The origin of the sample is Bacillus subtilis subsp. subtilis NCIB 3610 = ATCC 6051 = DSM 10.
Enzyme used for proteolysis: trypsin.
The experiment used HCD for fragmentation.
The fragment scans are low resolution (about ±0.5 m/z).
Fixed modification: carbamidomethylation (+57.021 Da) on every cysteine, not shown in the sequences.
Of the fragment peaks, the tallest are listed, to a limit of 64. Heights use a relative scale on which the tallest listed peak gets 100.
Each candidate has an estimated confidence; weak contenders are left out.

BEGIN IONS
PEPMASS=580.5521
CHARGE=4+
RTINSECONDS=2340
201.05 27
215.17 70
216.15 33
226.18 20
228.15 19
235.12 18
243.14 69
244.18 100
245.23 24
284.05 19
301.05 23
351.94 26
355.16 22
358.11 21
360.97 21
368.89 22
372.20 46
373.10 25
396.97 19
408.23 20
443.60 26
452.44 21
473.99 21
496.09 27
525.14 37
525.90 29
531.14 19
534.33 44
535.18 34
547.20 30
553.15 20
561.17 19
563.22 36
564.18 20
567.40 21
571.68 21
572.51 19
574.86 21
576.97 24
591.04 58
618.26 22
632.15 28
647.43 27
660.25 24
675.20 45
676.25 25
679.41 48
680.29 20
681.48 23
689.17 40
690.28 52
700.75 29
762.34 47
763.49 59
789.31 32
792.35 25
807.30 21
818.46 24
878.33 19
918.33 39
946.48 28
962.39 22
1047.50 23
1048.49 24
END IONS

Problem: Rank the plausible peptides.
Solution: EVKPEHLAYIIYTSGSTGEPK, secure, 99%

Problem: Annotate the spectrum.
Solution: 244.18 (y2); 591.04 (b10 2+); 762.34 (y8); 675.20 (y7); 534.33 (b9 2+); 647.43 (b11 2+); 201.05 (a2); 676.25 (y7 iso1); 355.16 (y3-H2O); 618.26 (y6); 360.97 (b6 2+); 226.18 (y2-H2O); 531.14 (y5)

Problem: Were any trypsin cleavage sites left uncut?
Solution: Missed sites: 0.

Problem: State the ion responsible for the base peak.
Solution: What appears at m/z 244.18 is y2, namely the last 2 residues (PK), charge 1+.